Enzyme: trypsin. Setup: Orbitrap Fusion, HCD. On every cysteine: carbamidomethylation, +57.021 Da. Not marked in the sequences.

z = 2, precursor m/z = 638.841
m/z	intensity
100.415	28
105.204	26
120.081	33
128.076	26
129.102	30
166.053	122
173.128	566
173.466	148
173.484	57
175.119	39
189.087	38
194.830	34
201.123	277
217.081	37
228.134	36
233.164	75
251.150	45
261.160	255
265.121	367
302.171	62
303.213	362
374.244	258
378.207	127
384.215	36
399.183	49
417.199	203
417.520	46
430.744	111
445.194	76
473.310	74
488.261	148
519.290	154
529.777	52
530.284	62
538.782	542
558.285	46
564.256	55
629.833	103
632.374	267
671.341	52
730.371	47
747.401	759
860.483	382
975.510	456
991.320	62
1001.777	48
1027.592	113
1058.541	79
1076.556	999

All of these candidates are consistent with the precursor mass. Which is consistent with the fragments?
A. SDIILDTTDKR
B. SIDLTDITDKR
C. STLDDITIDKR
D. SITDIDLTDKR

D.

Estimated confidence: 99%
Assignments: [(173.128, "a_2"), (175.119, "y_1"), (189.087, "int TD-CO"), (201.123, "b_2"), (217.081, "int TD"), (302.171, "b_3"), (303.213, "y_2"), (399.183, "b_4-H2O"), (417.199, "b_4"), (430.744, "y_7^2"), (445.194, "int TDID"), (488.261, "y_8^2"), (519.290, "y_4"), (529.777, "y_9-H2O^2"), (530.284, "b_5"), (538.782, "y_9^2"), (629.833, "parent-H2O^2"), (632.374, "y_5"), (730.371, "y_6-NH3"), (747.401, "y_6"), (860.483, "y_7"), (975.510, "y_8"), (1058.541, "y_9-H2O"), (1076.556, "y_9")]